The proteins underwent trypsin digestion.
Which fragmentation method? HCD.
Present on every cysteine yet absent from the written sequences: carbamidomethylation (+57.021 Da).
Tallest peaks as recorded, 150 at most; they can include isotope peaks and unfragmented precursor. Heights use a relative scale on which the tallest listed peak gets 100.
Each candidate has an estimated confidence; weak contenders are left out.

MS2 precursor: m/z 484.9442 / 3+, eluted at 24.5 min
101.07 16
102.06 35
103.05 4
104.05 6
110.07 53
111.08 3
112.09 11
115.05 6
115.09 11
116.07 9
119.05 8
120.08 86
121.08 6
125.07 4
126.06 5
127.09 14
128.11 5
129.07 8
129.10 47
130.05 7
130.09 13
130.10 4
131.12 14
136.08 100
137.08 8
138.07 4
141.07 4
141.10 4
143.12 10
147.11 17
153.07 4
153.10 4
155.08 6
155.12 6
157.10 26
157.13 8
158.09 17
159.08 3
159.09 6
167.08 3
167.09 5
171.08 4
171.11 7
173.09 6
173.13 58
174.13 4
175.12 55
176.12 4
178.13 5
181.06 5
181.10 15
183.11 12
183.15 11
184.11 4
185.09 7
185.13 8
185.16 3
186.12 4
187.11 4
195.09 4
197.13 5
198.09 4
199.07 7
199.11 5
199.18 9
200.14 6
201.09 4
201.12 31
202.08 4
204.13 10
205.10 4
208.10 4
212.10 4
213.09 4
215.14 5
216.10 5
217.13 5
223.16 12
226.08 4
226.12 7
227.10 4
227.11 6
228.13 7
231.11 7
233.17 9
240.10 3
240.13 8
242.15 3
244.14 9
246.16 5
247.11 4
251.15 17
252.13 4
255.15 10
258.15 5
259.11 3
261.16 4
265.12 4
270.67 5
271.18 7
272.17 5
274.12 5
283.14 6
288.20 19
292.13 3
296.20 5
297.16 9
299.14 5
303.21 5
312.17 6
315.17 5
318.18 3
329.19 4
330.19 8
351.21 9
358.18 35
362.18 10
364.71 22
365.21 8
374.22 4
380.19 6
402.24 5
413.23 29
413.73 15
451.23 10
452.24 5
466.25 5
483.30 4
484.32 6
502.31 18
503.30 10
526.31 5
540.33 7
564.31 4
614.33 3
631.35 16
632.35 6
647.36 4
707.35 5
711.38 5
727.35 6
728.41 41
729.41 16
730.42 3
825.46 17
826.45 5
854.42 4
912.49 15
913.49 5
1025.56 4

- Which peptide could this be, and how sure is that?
  GGLSIISPPEKQAR, near certain

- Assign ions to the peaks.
  101.07 imm(Q) | 102.06 imm(E) | 112.09 imm(R-NH3) | 115.05 b2 | 158.09 y1-NH3 | 175.12 y1 | 176.12 y1 M+1 | 200.14 a3 | 228.13 b3 | 240.13 int GLS-H2O | 246.16 y2 | 258.15 int GLS | 297.16 b4-H2O | 315.17 b4 | 364.71 y6(2+) | 365.21 y6(2+) M+1 | 374.22 y3 | 413.23 y7(2+) | 413.73 y7(2+) M+1 | 502.31 y4 | 614.33 y5-NH3 | 631.35 y5 | 632.35 y5 M+1 | 711.38 y6-NH3 | 728.41 y6 | 729.41 y6 M+1 | 730.42 y6 M+2 | 825.46 y7 | 826.45 y7 M+1 | 912.49 y8 | 913.49 y8 M+1

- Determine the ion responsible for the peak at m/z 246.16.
  The ion y2 gives the peak at m/z 246.16; it corresponds to the last 2 residues (AR), charge 1+.

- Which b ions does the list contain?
  b2, b3 and b4.

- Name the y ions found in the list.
  y1, y2, y3, y4, y5, y6, y7 and y8.